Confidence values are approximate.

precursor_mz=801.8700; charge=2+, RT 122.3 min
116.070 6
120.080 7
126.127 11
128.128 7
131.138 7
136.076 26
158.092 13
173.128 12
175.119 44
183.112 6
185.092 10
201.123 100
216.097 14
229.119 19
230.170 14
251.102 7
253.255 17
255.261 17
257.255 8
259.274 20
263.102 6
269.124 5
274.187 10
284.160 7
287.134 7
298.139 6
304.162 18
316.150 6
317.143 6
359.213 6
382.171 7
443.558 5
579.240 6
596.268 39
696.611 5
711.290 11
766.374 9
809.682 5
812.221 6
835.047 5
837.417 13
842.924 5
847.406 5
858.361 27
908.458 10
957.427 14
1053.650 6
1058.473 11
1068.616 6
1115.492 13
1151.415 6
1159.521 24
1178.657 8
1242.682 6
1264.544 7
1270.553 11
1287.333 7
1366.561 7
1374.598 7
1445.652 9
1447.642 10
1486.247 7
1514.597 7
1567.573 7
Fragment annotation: y1 (175.119) | y2 (304.162) | y4 (596.268) | y5 (711.290) | y6 (858.361) | y7 (957.427) | y8 (1058.473) | y9 (1159.521) | y11 (1374.598) | b2 (229.119) | b3 (316.150) | y1-NH3 (158.092) | y2-NH3 (287.134) | y4-NH3 (579.240) | y10-NH3 (1270.553) | b3-H2O (298.139) | a2 (201.123) | int SQ (216.097) | int FD (263.102) | int SQT (317.143) | immonium F (120.080) | immonium Y (136.076)
Top candidate: DLSQTTVFDYEER, firm
Mods: none | Elemental formula: C69H103N17O27 | Precursor error: +2.8 ppm | Backbone bonds with an ion: 10 of 12 | Protein match: Uncharacterized protein (MGAL_10B054671, A0A8B6E647) | Protein positions: 1225-1237 | Protein's organism: Mytilus galloprovincialis | Order taken from the database: D1-L2, Y10-E11

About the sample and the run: The material is from Mytilus galloprovincialis. Sample details: run type: fraction series; material: hemocytes; tmt mix: 5 control and 5 Vibrio splendidus infected pools; fraction: high pH fraction 1. Digested with trypsin. Measurements were performed with LTQ Orbitrap Elite as the instrument.